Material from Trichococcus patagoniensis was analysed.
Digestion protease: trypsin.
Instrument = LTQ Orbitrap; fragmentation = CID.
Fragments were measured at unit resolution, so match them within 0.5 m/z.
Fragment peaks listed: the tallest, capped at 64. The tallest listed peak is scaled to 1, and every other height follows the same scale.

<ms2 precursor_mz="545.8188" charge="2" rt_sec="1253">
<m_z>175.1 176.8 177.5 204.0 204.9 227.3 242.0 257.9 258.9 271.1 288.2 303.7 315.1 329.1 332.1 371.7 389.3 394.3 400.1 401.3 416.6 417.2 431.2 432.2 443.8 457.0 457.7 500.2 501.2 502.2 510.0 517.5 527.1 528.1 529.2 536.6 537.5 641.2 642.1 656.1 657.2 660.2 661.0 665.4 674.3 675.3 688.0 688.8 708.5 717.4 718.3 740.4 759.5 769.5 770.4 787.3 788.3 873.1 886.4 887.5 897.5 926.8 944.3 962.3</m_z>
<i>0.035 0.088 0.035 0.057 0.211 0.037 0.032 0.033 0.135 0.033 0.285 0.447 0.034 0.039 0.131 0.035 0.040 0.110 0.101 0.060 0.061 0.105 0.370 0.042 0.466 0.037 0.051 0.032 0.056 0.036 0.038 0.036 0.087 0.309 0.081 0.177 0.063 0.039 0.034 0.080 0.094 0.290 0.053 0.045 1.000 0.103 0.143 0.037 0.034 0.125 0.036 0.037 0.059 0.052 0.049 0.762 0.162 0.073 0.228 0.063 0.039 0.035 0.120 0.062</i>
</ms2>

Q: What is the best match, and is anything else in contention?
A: GFVIKDVNAK (99%)

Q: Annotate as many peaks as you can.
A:
a2+ 176.8
b2+ 204.9
b3+ 303.7
y3-NH3+ 315.1
y3+ 332.1
y7++ 394.3
b4+ 417.2
y4+ 431.2
y4+ M+1 432.2
y8++ 443.8
b5-H2O+ 527.1
b5-NH3+ or y5-H2O+ 528.1
parent-H2O++ 536.6
y6-H2O+ 656.1
y6-NH3+ 657.2
b6+ 660.2
b6+ M+1 661.0
y6+ 674.3
y6+ M+1 675.3
b7+ 759.5
y7+ 787.3
y7+ M+1 788.3
y8+ 886.4
y8+ M+1 887.5
b9+ 944.3

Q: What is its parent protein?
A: Uncharacterized protein YutD (C8U37_112110, A0A2T5IJ31), residues 202 to 211.

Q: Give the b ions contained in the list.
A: b2, b3, b4, b6, b7 and b9.

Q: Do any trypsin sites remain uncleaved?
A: 1 (after K5).